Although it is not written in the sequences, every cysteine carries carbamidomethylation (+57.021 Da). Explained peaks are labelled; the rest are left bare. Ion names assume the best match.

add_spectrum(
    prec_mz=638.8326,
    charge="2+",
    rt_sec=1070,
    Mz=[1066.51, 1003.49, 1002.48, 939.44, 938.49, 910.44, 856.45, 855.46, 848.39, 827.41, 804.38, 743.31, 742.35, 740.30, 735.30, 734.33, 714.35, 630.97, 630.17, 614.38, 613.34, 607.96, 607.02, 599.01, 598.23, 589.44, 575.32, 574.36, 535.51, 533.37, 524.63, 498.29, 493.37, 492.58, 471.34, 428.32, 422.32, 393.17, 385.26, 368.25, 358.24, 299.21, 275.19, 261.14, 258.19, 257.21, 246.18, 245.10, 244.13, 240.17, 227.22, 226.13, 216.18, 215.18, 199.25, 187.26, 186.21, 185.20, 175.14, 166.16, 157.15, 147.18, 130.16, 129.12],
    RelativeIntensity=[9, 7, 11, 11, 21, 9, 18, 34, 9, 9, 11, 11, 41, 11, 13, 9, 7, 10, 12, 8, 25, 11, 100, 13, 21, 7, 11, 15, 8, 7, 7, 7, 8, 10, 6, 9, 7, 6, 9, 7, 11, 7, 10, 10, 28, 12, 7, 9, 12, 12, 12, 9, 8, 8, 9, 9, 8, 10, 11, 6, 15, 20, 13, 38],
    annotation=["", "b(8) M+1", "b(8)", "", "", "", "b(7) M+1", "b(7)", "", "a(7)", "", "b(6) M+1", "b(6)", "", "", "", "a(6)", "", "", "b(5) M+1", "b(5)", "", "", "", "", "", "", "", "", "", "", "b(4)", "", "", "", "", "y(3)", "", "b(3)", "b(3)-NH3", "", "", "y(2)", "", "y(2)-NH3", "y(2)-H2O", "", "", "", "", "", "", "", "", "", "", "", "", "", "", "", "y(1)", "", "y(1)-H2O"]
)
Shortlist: {"LDRIDELM[+15.9949]QK": 0.99}
Mods: oxidation on M8
Bonds covered: 7 of 9
Protein match: Der GTPase-activating protein YihI (yihI, Q8X8G9)
Protein's organism: Escherichia coli

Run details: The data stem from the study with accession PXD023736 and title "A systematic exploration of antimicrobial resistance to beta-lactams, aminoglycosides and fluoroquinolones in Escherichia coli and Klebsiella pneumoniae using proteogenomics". organism=Escherichia coli. Conditions of this sample: material: cell pellet; medium: Mueller-Hinton II broth; time: overnight culture. Digested with trypsin. Instrument and fragmentation method: Orbitrap Fusion Lumos, HCD. Fragments were measured at unit resolution, so match them within 0.5 m/z.